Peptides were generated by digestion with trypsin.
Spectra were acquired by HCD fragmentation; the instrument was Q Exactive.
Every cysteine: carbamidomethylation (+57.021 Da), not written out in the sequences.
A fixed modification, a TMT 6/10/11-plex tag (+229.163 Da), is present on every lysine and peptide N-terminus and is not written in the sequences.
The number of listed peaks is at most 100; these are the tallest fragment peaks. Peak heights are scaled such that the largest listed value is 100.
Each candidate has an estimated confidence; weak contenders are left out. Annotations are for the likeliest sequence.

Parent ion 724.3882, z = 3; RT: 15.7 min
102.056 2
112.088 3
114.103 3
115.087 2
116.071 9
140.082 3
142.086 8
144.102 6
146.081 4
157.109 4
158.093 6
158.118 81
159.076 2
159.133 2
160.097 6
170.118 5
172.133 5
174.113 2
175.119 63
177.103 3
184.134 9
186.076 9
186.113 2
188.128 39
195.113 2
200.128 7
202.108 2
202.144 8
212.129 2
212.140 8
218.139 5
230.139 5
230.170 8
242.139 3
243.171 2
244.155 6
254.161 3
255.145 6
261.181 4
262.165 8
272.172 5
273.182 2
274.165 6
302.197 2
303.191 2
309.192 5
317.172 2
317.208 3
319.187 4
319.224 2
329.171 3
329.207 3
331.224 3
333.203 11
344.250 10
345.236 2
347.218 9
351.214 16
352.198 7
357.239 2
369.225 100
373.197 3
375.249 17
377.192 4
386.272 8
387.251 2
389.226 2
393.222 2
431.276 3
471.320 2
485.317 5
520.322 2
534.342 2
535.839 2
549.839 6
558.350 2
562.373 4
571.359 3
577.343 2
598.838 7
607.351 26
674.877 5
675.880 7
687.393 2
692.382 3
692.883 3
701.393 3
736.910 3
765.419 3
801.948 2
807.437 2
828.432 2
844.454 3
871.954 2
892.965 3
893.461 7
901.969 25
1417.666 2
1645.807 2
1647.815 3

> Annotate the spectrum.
{"102.06": "imm. E", "112.09": "imm. R-NH3", "157.11": "y1-H2O", "158.09": "y1-NH3", "175.12": "y1", "230.17": "cleaved tag", "254.16": "y2-H2O", "255.15": "y2-NH3", "272.17": "y2", "351.21": "y3-H2O", "352.20": "y3-NH3", "369.23": "y3", "386.27": "b1", "485.32": "b4 2+", "549.84": "b5 2+", "598.84": "b6-NH3 2+", "607.35": "b6 2+", "692.38": "b8-H2O 2+", "692.88": "b8-NH3 2+", "701.39": "b8 2+", "736.91": "b9 2+", "765.42": "b10 2+", "807.44": "b11-NH3 2+", "828.43": "internal-PKEED", "844.45": "b12 2+", "892.97": "b13-H2O 2+", "901.97": "b13 2+"}

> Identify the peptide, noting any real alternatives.
RPKEEDTSAGTGDPPR - 99%